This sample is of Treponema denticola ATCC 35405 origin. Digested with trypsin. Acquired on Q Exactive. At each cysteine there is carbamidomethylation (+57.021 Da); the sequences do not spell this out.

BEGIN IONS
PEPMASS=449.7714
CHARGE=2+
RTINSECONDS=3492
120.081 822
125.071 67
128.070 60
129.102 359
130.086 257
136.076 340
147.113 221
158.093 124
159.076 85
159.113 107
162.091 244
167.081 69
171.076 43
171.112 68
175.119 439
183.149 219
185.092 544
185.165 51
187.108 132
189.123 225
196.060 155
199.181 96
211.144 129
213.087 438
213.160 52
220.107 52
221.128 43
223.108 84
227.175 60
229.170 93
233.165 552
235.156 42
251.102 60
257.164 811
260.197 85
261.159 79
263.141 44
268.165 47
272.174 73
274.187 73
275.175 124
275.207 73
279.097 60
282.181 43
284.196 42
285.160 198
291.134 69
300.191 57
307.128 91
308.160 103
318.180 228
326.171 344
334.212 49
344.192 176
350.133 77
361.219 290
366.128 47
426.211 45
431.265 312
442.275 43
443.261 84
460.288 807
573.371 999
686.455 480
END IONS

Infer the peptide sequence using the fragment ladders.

In neutral form, the 2+ precursor at m/z 449.7714 has a mass of 897.528 Da.

y series | from C-terminus | start H2O + H+ (19.018):
y1 175.119: +156.101 = R
y2 274.187: +99.068 = V
y3 361.219: +87.032 = S
y4 460.288: +99.069 = V
y5 573.371: +113.083 = L/I
y6 686.455: +113.084 = L/I
From the last y ion to the whole peptide (MH+): 212.08 = possibly D + P (order not shown)

b ladder (N-terminus first), start = proton (1.007):
b2 213.087: +212.080 = possibly D + P (order not shown)
b3 326.171: +113.084 = L/I

Together the steps give [gap 212.080]LLVSVR, with each open stretch written as its mass. L stands for leucine or isoleucine, which have the same mass.

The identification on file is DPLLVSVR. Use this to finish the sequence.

DP accounts for the 212.080 gap (calc. 212.080).
Calculated mass 897.528 Da; observed 897.528 Da.

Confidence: 99%
Interpreted peaks: y1-NH3 (158.09), int. VS-CO (159.11), y1 (175.12), int. PL-CO (183.15), a2 (185.09), int. LV-CO (185.17), int. VS (187.11), int. LL-CO (199.18), int. PL (211.14), b2 (213.09), int. LV (213.16), int. LL (227.18), y2 (274.19), int. LVS-H2O (282.18), int. LVS (300.19), b3-H2O (308.16), b3 (326.17), y3-NH3 (344.19), y3 (361.22), y4-H2O (442.28), y4-NH3 (443.26), y4 (460.29), y5 (573.37), y6 (686.46)